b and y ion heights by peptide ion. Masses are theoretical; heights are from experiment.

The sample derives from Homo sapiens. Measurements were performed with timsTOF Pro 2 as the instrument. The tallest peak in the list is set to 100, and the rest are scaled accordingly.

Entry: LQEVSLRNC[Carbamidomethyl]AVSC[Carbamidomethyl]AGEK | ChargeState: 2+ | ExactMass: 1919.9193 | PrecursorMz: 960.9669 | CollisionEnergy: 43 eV
M/Z | Rel. Int. | Annotation
:-: | :-: | :-:
333.177 | 100 | y3
371.193 | 83 | b3
557.293 | 46 | b5
670.377 | 50 | b6
821.382 | 45 | y8
1171.589 | 55 | b10
1251.557 | 32 | y11

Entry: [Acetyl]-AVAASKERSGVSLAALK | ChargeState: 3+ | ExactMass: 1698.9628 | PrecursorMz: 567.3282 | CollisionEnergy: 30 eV
M/Z | Rel. Int. | Annotation
:-: | :-: | :-:
260.197 | 79 | y2
331.234 | 35 | y3
355.198 | 21 | b4
402.271 | 58 | y4
515.355 | 35 | y5
549.799 | 20 | b11++
565.830 | 5 | y11++
593.315 | 32 | b12++
602.387 | 18 | y6
649.857 | 86 | b13++
673.394 | 27 | y13++
685.375 | 37 | b14++
699.367 | 8 | b7
720.894 | 100 | b15++
744.431 | 30 | y15++
777.436 | 60 | b16++
855.468 | 3 | b8
1098.590 | 12 | b11
1185.622 | 3 | b12
1258.748 | 16 | y12
1298.706 | 19 | b13
1440.781 | 14 | b15

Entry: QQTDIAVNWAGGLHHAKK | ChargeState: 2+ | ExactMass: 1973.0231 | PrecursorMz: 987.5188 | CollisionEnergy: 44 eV
M/Z | Rel. Int. | Annotation
:-: | :-: | :-:
483.304 | 100 | y4
586.283 | 39 | b5
620.363 | 71 | y5
847.490 | 19 | y8
918.527 | 14 | y9
1104.606 | 29 | y10
1218.649 | 35 | y11

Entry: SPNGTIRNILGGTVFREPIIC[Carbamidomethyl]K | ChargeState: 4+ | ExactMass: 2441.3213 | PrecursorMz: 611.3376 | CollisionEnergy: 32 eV
M/Z | Rel. Int. | Annotation
:-: | :-: | :-:
307.143 | 84 | y2
420.228 | 37 | y3
457.204 | 40 | b5
477.262 | 67 | b9++
531.792 | 54 | y8++
533.312 | 73 | y4
570.288 | 100 | b6
581.326 | 74 | y9++
590.825 | 48 | b12++
630.364 | 23 | y5
631.850 | 67 | y10++
660.361 | 31 | y11++
688.871 | 94 | y12++
745.413 | 47 | y13++
759.407 | 42 | y6
840.432 | 44 | b8
906.989 | 39 | b17++
915.508 | 17 | y7
937.027 | 48 | y16++
953.516 | 27 | b9
955.516 | 37 | b18++
993.570 | 27 | y17++
1012.058 | 45 | b19++
1062.576 | 27 | y8
1066.600 | 38 | b10
1068.600 | 56 | b20++
1161.645 | 33 | y9
1376.735 | 29 | y12

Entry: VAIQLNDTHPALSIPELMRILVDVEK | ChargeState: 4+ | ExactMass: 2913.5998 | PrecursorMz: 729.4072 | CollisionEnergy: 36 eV
M/Z | Rel. Int. | Annotation
:-: | :-: | :-:
276.155 | 54 | y2
284.197 | 57 | b3
375.224 | 51 | y3
412.255 | 100 | b4
490.251 | 35 | y4
589.319 | 21 | y5
637.349 | 83 | b12++
702.403 | 25 | y6
721.408 | 65 | y12++
754.409 | 39 | b7
821.466 | 85 | y14++
878.008 | 59 | y15++
913.526 | 64 | y16++
962.053 | 81 | y17++
1030.582 | 90 | y18++
1441.808 | 20 | y12

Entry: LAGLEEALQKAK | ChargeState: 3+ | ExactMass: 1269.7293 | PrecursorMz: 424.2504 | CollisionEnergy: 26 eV
M/Z | Rel. Int. | Annotation
:-: | :-: | :-:
242.150 | 29 | b3
346.245 | 88 | y3
458.759 | 62 | y8++
474.303 | 54 | y4
543.811 | 44 | y10++
579.330 | 55 | y11++
587.388 | 100 | y5
613.319 | 40 | b6
658.425 | 43 | y6
684.356 | 34 | b7
787.467 | 44 | y7
916.510 | 39 | y8
1086.615 | 24 | y10

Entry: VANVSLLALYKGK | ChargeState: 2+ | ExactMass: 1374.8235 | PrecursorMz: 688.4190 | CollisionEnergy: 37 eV
M/Z | Rel. Int. | Annotation
:-: | :-: | :-:
285.156 | 44 | b3
332.229 | 46 | y3
384.224 | 28 | b4
471.256 | 11 | b5
495.293 | 58 | y4
584.340 | 21 | b6
608.377 | 31 | y5
679.414 | 90 | y6
697.424 | 18 | b7
768.461 | 12 | b8
792.498 | 74 | y7
881.545 | 7 | b9
905.582 | 55 | y8
992.614 | 100 | y9
1044.609 | 5 | b10
1091.682 | 30 | y10
1205.725 | 21 | y11
1276.762 | 10 | y12

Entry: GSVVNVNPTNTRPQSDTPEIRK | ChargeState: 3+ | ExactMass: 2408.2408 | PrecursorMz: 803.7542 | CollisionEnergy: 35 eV
M/Z | Rel. Int. | Annotation
:-: | :-: | :-:
244.129 | 17 | b3
343.198 | 31 | b4
416.298 | 26 | y3
457.241 | 24 | b5
556.309 | 32 | b6
620.326 | 35 | b12++
663.860 | 22 | y11++
670.352 | 23 | b7
743.441 | 17 | y6
771.405 | 27 | y13++
821.929 | 18 | y14++
870.455 | 33 | y15++
927.477 | 82 | y16++
977.011 | 23 | y17++
982.495 | 28 | b10
997.482 | 27 | b19++
1034.032 | 100 | y18++
1083.567 | 16 | y19++
1170.611 | 17 | y10

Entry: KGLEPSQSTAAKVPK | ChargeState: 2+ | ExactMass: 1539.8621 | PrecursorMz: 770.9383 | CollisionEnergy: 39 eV
M/Z | Rel. Int. | Annotation
:-: | :-: | :-:
244.166 | 71 | y2
299.208 | 64 | b3
428.250 | 100 | b4
471.329 | 58 | y4
740.394 | 96 | b7
928.473 | 39 | b9
999.511 | 43 | b10
1070.548 | 65 | b11
1113.626 | 42 | y11
1198.643 | 21 | b12
1297.711 | 23 | b13
1412.774 | 80 | y14

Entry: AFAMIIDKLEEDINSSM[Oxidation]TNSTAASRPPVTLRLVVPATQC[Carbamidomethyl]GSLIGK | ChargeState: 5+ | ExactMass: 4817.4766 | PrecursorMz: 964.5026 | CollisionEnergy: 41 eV
M/Z | Rel. Int. | Annotation
:-: | :-: | :-:
219.113 | 47 | b2
290.150 | 40 | b3
421.190 | 46 | b4
534.274 | 51 | b5
566.807 | 26 | b10++
647.359 | 36 | b6
688.842 | 100 | b12++
745.384 | 49 | b13++
762.385 | 31 | b7
862.445 | 23 | y8
890.480 | 27 | b8
1003.565 | 22 | b9
1013.479 | 68 | b18++
1132.607 | 27 | b10
1261.650 | 37 | b11
1376.677 | 41 | b12
1489.761 | 24 | b13
1598.905 | 4 | y15

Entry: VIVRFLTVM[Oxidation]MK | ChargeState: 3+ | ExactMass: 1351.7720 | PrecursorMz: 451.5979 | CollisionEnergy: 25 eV
M/Z | Rel. Int. | Annotation
:-: | :-: | :-:
369.698 | 5 | y6++
425.189 | 61 | y3
468.329 | 45 | b4
570.817 | 88 | y9++
615.398 | 51 | b5
625.305 | 5 | y5
627.359 | 100 | y10++
829.529 | 49 | b7
885.457 | 39 | y7

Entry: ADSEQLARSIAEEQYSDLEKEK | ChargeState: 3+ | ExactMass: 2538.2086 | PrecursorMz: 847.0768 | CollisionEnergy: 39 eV
M/Z | Rel. Int. | Annotation
:-: | :-: | :-:
276.155 | 22 | y2
404.250 | 100 | y3
436.217 | 65 | b8++
506.253 | 62 | y8++
531.205 | 40 | b5
533.293 | 57 | y4
570.283 | 25 | y9++
571.794 | 44 | b11++
634.804 | 16 | y10++
636.315 | 50 | b12++
644.289 | 59 | b6
646.377 | 44 | y5
699.325 | 57 | y11++
700.836 | 74 | b13++
715.326 | 21 | b7
734.844 | 42 | y12++
761.404 | 56 | y6
791.386 | 42 | y13++
834.902 | 50 | y14++
846.397 | 43 | b15++
848.436 | 48 | y7
871.427 | 44 | b8
912.952 | 24 | y15++
947.427 | 51 | b17++
948.471 | 32 | y16++
958.459 | 74 | b9
1005.013 | 70 | y17++
1011.499 | 42 | y8
1069.042 | 46 | y18++
1071.543 | 40 | b10
1133.563 | 57 | y19++
1139.558 | 60 | y9
1142.580 | 28 | b11
1197.059 | 10 | b21++
1268.600 | 29 | y10
1271.623 | 28 | b12
1397.643 | 17 | y11
1400.665 | 17 | b13
1468.680 | 22 | y12
1528.724 | 31 | b14